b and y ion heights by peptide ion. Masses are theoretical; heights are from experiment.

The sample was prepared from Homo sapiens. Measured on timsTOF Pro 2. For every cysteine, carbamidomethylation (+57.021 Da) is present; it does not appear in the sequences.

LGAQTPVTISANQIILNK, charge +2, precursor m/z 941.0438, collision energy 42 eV
370.208 18 b4
374.240 100 y3
471.256 58 b5
487.324 54 y4
667.377 53 b7
768.425 51 b8
842.509 49 y7
881.509 47 b9
913.547 29 y8
1000.579 49 y9
1113.663 35 y10
1214.710 35 y11
1281.680 25 b13
1394.764 38 b14
1410.832 51 y13
1511.879 26 y14

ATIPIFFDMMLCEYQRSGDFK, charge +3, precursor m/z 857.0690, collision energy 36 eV
294.181 40 y2
383.229 52 b4
466.230 34 y4
496.313 28 b5
643.381 62 b6
701.825 27 y11^2
832.865 59 y13^2
890.379 20 y14^2
963.913 62 y15^2
1037.447 45 y16^2
1093.989 46 y17^2
1138.513 42 b19^2
1142.515 100 y18^2
1199.057 9 y19^2
1289.558 17 y10
1402.642 28 y11

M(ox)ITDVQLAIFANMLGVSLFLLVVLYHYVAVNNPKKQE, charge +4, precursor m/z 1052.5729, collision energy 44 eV
477.201 73 b4
576.270 75 b5
704.328 17 b6
743.405 58 y6
817.412 67 b7
851.949 97 y14^2
888.450 17 b8
901.483 45 y15^2
1001.534 34 b9
1064.102 37 y18^2
1137.636 89 y19^2
1194.178 50 y20^2
1237.694 74 y21^2
1287.228 52 y22^2
1315.739 56 y23^2
1372.281 100 y24^2
1494.823 48 y26^2

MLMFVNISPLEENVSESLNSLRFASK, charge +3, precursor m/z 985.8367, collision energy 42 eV
245.132 86 b2
376.172 65 b3
523.241 74 b4
622.309 60 b5
721.436 75 y6
736.352 45 b6
849.436 21 b7
1010.521 57 y18^2
1054.037 100 y19^2
1110.579 58 y20^2
1167.600 76 y21^2
1217.135 53 y22^2
1251.669 48 y11
1290.669 80 y23^2
1338.701 45 y12

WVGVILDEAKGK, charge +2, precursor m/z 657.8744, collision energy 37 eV
286.155 17 b2
332.229 29 y3
343.176 27 b3
403.266 15 y4
442.245 19 b4
532.309 39 y5
555.329 14 b5
647.336 20 y6
668.413 16 b6
760.420 52 y7
873.504 48 y8
972.572 17 y9
1029.594 100 y10
1128.662 20 y11
1168.636 10 b11

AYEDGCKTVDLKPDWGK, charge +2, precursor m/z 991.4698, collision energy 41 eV
390.214 70 y3
602.293 95 y5
824.324 75 b7
843.472 97 y7
925.372 95 b8
1139.467 67 b10
1158.615 90 y10
1380.646 100 b12

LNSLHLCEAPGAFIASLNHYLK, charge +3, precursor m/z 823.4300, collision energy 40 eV
437.743 61 y7^2
519.755 52 b9^2
560.319 62 y4
565.309 68 b5
596.793 46 b11^2
603.338 100 y10^2
632.311 74 b12^2
674.362 45 y5
705.845 47 b13^2
715.893 69 y13^2
762.387 13 b14^2
787.446 24 y6
838.424 35 b7
874.478 36 y7
895.948 58 y16^2
945.515 85 y8
952.490 49 y17^2
967.467 28 b8
1021.020 41 y18^2
1038.504 36 b9
1058.599 64 y9
1192.578 21 b11
1205.668 29 y10
1263.615 20 b12
1276.705 5 y11
1410.683 41 b13
1430.779 29 y13